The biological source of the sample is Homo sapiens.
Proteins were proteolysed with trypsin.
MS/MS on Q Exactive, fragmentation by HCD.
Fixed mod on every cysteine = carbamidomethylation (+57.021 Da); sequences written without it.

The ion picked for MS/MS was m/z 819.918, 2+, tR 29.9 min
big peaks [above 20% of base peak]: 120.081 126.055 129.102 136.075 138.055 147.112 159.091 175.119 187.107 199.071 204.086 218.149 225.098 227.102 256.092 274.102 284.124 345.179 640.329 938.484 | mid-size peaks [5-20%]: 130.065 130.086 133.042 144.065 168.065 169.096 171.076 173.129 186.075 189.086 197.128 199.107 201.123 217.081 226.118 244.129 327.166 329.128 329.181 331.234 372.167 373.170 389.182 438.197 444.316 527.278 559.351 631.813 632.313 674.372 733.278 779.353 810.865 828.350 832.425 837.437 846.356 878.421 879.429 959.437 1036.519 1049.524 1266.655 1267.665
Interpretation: DTGVSLQTYDDLLAK - confident, 99%
Modified residues: none; Molecular formula: C71H115N17O27; Theoretical neutral mass: 1637.8148 Da; Protein match: Growth/differentiation factor 15 (GDF15, Q99988); Protein positions: 289-303; Neutral mass: 1637.821 Da; Peptide ends: one end was not made by the enzyme; Order taken from the database: D1-T2, S5-Q7
Marked peaks: b3-H2O = 256.092, y1-H2O = 129.102, b2-H2O = 199.071, b3 = 274.102, imm. Y = 136.075, y1 = 147.112, y8 = 938.484, a4 = 345.179, y2 = 218.149, internal-GVS-H2O = 226.118, y9-NH3 = 1049.524, y5 = 559.351, y3 = 331.234, b4 = 373.170, y7 = 837.437, y2-NH3 = 201.123, y11 13C = 1267.665, b2 = 217.081, internal-GVS = 244.129, y11 = 1266.655, y4 = 444.316, a2 = 189.086, y6 = 674.372, y1-NH3 = 130.086, internal-SLQ = 329.181